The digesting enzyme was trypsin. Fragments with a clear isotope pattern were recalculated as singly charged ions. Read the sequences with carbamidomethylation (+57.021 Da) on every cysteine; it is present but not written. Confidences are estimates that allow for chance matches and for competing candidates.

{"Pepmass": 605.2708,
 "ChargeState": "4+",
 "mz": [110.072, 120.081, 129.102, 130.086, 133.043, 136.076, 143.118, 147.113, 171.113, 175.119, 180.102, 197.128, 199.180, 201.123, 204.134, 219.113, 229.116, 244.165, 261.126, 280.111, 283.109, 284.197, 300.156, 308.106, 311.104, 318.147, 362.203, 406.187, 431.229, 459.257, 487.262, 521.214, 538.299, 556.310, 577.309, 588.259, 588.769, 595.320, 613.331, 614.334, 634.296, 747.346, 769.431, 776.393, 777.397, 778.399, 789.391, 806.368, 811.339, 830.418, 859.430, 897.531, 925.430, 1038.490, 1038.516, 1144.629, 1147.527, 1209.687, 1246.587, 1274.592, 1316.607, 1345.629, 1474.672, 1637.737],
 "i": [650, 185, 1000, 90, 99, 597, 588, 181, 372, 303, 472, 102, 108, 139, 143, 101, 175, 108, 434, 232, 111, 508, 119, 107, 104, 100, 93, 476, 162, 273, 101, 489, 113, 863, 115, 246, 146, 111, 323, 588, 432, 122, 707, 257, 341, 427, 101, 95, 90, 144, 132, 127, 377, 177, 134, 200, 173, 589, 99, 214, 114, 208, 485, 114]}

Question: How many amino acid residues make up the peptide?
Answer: 20 amino acid residues.

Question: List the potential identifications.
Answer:
  LDNCHSTPLHVAEYM(+15.99)LDCAR - confident

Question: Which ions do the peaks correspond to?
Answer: y1 +R (175.119) | y3 +CA (406.187) | y4 +D (521.214) | y5 +L (634.296) | y12^2 (747.346) | b2 +LD (229.116) | b11 (1274.592) | b12 +A (1345.629) | b13 +E (1474.672) | b14 +Y (1637.737) | y11-64 (1316.607) | a2 (201.123) | internal VAE (300.156) | immonium H (110.072) | immonium C(cam) (133.043) | immonium Y (136.076)